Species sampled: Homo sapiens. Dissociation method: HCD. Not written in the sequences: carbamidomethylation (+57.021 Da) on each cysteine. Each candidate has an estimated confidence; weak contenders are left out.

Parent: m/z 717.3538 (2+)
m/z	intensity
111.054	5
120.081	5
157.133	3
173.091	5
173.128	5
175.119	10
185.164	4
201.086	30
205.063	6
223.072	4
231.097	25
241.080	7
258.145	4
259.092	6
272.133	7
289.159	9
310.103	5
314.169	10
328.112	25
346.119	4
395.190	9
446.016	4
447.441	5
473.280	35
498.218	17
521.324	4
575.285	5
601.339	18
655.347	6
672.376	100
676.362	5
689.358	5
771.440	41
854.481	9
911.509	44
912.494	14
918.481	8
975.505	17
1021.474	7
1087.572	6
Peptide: EESLGM[Oxidation]VAQALNR
Reliability: 0.99
Also possible: none
Modifications: oxidation on M6
Elemental formula: C58H100N18O22S
Theoretical neutral mass: 1432.6980 Da
From protein: Esterase OVCA2 (OVCA2, Q8WZ82)
Neutral mass: 1432.693 Da
Order taken from the database: A10-L11
Explained peaks: 672.376 (y(6)+), 771.440 (y(7)+), 473.280 (y(4)+), 328.112 (b(3)-H2O+), 231.097 (a(2)+), 601.339 (y(5)+), 975.505 (y(9)+), 498.218 (b(5)-H2O+), 175.119 (y(1)+), 854.481 (y(8)-CH4SO+), 289.159 (y(2)+), 918.481 (y(8)+), 272.133 (y(2)-NH3+), 241.080 (b(2)-H2O+), 259.092 (b(2)+), 655.347 (y(6)-NH3+), 205.063 (internal-GM[Oxidation]), 258.145 (internal-SLG), 346.119 (b(3)+)